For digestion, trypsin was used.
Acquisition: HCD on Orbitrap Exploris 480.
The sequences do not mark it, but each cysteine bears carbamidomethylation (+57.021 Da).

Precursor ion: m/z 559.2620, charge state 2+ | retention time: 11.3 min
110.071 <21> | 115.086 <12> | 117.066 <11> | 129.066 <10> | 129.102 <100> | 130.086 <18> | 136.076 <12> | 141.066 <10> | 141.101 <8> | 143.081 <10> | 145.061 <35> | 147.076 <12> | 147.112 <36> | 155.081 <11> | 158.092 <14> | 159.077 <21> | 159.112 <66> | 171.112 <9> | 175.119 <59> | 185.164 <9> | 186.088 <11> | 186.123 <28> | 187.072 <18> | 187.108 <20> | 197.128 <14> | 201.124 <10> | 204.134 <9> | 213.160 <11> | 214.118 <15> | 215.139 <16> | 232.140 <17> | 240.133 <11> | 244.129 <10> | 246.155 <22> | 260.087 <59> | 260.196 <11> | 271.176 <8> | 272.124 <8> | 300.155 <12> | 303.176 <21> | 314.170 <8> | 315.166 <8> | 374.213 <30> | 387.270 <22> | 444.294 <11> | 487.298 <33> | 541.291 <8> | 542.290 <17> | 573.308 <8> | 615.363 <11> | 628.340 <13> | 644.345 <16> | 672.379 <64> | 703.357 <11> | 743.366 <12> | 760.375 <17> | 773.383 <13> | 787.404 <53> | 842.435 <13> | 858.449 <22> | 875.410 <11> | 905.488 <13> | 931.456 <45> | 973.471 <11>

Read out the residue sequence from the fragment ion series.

At charge 2+, a precursor m/z of 559.2620 gives a neutral mass of 1116.509 Da.

y ladder from the C-terminus, baseline water + proton = 19.018:
y1 175.119: +156.101 = R
y2 246.155: +71.036 = A
y3 303.176: +57.021 = G
y4 374.213: +71.037 = A
y5 487.298: +113.085 = L/I
y6 615.363: +128.065 = Q
y7 672.379: +57.016 = G
y8 787.404: +115.025 = D
y9 858.449: +71.045 = A
y10 973.471: +115.022 = D
MH+ minus the last y ion: 144.05 = a gap that fits G + S (order open)

b ions: N-terminus first, starting mass one proton (1.007):
b2 145.061: +144.054 = a gap that fits G + S (order open)
b3 260.087: +115.026 = D

Result: <gap 144.054>DADGQLAGAR, incomplete where a mass is shown. Mass does not tell L from I, so L stands for either.

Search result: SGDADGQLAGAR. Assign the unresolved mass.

SG accounts for the 144.054 gap (calc. 144.053).
The peptide's calculated mass is 1116.516 Da.

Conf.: confident, 99%
Matched peaks:
117.07: a2
145.06: b2
158.09: y1-NH3
175.12: y1
246.16: y2
260.09: b3
303.18: y3
374.21: y4
487.30: y5
615.36: y6
672.38: y7
787.40: y8
858.45: y9
973.47: y10